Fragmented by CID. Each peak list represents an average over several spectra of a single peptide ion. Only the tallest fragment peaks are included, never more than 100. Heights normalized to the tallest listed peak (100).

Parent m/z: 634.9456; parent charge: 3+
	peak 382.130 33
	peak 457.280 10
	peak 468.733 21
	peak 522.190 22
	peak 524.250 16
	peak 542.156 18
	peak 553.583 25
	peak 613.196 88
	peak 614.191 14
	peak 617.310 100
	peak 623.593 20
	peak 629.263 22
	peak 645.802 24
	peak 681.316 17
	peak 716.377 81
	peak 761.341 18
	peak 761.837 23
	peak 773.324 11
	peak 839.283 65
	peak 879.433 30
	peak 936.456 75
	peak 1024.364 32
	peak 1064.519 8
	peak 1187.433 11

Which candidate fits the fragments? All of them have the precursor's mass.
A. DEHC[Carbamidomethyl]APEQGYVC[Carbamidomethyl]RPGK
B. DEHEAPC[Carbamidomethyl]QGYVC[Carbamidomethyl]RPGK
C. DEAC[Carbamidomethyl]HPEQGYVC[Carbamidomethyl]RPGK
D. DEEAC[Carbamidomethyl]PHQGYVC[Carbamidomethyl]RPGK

Option: A; peptide: DEHC[Carbamidomethyl]APEQGYVC[Carbamidomethyl]RPGK.

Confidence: 0.99
Ions assigned:
b3	382.130
y4	457.280
y8++	468.733
y9-NH3++	524.250
b4	542.156
y14+++	553.583
b5	613.196
b5 M+1	614.191
y5	617.310
parent-NH3+++	629.263
y11++	645.802
y12++	681.316
y6	716.377
y13++	761.341
y13++ M+1	761.837
b7	839.283
y7	879.433
y8	936.456
b9	1024.364
y9	1064.519
b10	1187.433